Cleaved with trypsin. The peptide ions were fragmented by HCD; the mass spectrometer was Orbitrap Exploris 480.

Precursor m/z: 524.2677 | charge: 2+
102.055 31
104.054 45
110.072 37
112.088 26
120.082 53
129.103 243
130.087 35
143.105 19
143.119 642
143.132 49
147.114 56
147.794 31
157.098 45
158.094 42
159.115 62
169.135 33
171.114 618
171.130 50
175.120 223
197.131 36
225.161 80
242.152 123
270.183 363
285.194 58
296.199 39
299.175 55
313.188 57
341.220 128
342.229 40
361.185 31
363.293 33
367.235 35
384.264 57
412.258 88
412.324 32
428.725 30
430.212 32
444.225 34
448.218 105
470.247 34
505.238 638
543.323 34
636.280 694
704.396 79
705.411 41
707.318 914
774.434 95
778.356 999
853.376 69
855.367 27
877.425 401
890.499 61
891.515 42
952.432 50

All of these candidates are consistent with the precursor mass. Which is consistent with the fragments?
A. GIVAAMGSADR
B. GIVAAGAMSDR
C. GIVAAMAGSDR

Choice A, GIVAAMGSADR.

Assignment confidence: very high
Annotated peaks: {"Imm-M": 104.054, "Imm-R-NH3": 112.088, "a2": 143.119, "y1-NH3": 158.094, "b2": 171.114, "y1": 175.120, "internal-VAA": 242.152, "b3": 270.183, "b4": 341.220, "y3": 361.185, "a5": 384.264, "b5": 412.258, "y4": 448.218, "y5": 505.238, "y6": 636.280, "y7": 707.318, "y8": 778.356, "y9": 877.425}